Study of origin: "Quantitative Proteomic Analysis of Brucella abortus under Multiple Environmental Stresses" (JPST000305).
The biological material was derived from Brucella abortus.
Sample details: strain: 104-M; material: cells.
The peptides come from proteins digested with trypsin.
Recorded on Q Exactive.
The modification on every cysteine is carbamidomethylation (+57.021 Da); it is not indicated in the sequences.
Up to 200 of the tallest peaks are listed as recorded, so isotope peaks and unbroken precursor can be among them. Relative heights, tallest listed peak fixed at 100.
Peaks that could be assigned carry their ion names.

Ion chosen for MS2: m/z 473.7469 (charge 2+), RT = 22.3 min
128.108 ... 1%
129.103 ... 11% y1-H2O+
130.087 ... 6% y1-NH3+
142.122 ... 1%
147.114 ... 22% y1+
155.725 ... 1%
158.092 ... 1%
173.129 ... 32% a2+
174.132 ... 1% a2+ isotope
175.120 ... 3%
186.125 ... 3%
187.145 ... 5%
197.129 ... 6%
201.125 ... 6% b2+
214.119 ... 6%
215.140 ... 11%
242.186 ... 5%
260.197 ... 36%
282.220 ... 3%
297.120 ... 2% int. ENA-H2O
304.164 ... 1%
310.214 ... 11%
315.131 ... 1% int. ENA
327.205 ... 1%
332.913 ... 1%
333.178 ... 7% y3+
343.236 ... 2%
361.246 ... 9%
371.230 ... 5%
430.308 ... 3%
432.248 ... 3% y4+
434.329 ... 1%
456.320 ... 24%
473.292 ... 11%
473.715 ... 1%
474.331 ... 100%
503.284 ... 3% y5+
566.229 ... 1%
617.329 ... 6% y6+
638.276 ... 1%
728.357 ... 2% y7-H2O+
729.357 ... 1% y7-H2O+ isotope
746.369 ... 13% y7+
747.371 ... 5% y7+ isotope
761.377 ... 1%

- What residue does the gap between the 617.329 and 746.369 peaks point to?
  A residue mass of 129.043, that of glutamate (E), matches the observed gap of 129.040.

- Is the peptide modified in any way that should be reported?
  No, nothing to report.

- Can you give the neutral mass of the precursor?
  By the relation M = (m/z − 1.00728) × 2, M is 945.479 Da.

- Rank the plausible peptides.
  SLENAVGEK [99%]